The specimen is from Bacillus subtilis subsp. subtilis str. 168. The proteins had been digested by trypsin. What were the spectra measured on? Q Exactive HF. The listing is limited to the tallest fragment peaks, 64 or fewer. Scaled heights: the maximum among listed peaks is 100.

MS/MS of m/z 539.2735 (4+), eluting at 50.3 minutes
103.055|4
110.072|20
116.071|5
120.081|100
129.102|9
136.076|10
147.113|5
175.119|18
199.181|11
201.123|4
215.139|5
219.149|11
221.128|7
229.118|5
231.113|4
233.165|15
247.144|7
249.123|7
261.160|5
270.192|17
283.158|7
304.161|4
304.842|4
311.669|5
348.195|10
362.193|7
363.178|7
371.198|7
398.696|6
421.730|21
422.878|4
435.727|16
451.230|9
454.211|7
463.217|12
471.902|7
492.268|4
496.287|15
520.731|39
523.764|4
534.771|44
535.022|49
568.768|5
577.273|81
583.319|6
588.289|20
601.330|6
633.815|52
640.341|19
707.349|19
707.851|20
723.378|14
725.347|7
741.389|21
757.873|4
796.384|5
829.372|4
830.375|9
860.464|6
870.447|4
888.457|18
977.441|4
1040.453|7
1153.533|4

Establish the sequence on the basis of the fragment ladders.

Neutral mass 2153.065 Da (precursor m/z 539.2735, 4+).

y ions read from the C-terminal end; the starting point is water plus a proton (19.018):
y1 175.119: +156.101 = R
y2 304.161: +129.042 = E
y3 451.230: +147.069 = F
y4 588.289: +137.059 = H
y5 725.347: +137.058 = H
y6 796.384: +71.037 = A
y8 1040.453: +244.069 = a gap that could be D + E, or M(+15.99) + P
y9 1153.533: +113.080 = L/I
The whole peptide (MH+) lies 1000.54 above the last y ion, matching residues left unassigned

Start at 1.007 (a proton) and follow the b series from the N-terminus:
b2 270.192: +269.185 = a gap that could be L/I + R
b4 496.287: +226.095 = a gap that could be E + P
b5 583.319: +87.032 = S
b6 640.341: +57.022 = G
b7 741.389: +101.048 = T
b8 888.457: +147.068 = F

From b 888.457, y 1153.533 and the neutral mass: 113.09 = L/I

Together the steps give [269.185 Da][226.095 Da]SGTFLL[244.069 Da]AHHFER, with each open stretch written as its mass. Each L may be isoleucine.

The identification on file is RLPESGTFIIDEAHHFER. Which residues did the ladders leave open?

RL accounts for the 269.185 gap (calc. 269.185).
PE accounts for the 226.095 gap (calc. 226.095).
DE accounts for the 244.069 gap (calc. 244.070).
Whole peptide: calculated 2153.065 Da, measured 2153.065.

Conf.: 99%
Fragment annotation: 175.119 = y(1) | 304.161 = y(2) | 451.230 = y(3) | 588.289 = y(4) | 725.347 = y(5) | 363.178 = y(5)(2+) | 796.384 = y(6) | 398.696 = y(6)(2+) | 463.217 = y(7)(2+) | 1040.453 = y(8) | 520.731 = y(8)(2+) | 1153.533 = y(9) | 577.273 = y(9)(2+) | 633.815 = y(10)(2+) | 422.878 = y(10)(3+) | 707.349 = y(11)(2+) | 471.902 = y(11)(3+) | 757.873 = y(12)(2+) | 270.192 = b(2) | 496.287 = b(4) | 583.319 = b(5) | 640.341 = b(6) | 741.389 = b(7) | 371.198 = b(7)(2+) | 888.457 = b(8) | 454.211 = y(7)-H2O(2+) | 283.158 = b(5)-H2O(2+) | 311.669 = b(6)-H2O(2+) | 723.378 = b(7)-H2O | 362.193 = b(7)-H2O(2+) | 870.447 = b(8)-H2O | 435.727 = b(8)-H2O(2+) | 492.268 = b(9)-H2O(2+) | 860.464 = a(8) | 534.771 = precursor-H2O(4+) | 535.022 = precursor-NH3(4+) | 201.123 = internal ID-CO | 221.128 = internal TF-CO | 229.118 = internal ID | 231.113 = internal TF-H2O | 233.165 = internal FI-CO | 249.123 = internal TF | 261.160 = internal FI | 110.072 = imm. H | 120.081 = imm. F | 707.851 = y(11)(2+) 13C